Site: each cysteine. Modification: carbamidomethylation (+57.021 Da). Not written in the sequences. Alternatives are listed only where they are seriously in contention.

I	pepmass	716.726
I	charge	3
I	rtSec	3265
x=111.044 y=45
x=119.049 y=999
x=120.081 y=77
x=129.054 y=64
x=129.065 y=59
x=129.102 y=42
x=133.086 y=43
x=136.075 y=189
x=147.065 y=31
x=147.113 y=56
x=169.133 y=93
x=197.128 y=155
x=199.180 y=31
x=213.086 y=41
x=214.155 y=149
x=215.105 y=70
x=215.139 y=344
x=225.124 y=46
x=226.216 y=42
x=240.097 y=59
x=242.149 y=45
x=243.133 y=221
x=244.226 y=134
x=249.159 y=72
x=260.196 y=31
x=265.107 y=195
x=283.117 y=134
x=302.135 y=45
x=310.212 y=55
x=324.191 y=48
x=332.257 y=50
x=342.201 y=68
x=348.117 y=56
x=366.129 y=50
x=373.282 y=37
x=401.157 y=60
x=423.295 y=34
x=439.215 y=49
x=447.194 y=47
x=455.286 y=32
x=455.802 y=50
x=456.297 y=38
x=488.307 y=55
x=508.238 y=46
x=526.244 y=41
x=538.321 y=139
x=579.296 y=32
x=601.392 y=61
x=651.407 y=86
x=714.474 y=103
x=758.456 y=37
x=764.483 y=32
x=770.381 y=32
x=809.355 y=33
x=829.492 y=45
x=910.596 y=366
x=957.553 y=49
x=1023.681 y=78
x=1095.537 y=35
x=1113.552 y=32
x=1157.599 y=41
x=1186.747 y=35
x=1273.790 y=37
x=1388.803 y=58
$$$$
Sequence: (carb)-SCKEIVDSYLPVILDIIK
How sure: high, 99%
Close rivals: none
Elemental formula: C97H162N22O30S
Calculated monoisotopic mass: 2147.1548 Da
Share of listed intensity explained: 32%
Cleavages seen: 10 of 17
Protein match: Prosaposin (PSAP, P07602)
Measured neutral mass: 2147.156 Da
Order not shown by the fragments: S1-V6, D7-S8, P11-V12
Identified fragments: y1 (147.113) | y2 (260.196) | y3 (373.282) | y4 (488.307) | y5 (601.392) | y6 (714.474) | y8 (910.596) | y8(2+) (455.802) | y9 (1023.681) | y10 (1186.747) | y12 (1388.803) | y1-18 (129.102) | b3-18 (401.157) | VDS internal (302.135) | LPV internal (310.212) | EIV-18 internal (324.191) | EIV internal (342.201) | DSY-18 internal (348.117) | DSY internal (366.129) | LPVI internal (423.295) | ILDI internal (455.286) | PVILD internal (538.321) | PVILDI internal (651.407) | Y immonium (136.075)

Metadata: The sample is from Homo sapiens. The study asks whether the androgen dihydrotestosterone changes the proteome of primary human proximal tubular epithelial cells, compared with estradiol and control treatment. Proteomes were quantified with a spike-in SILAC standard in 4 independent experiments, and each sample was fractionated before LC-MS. The sample: material: primary proximal tubular epithelial cells; method: SILAC spike-in (heavy reference), Q Exactive. Ions fragmented via HCD.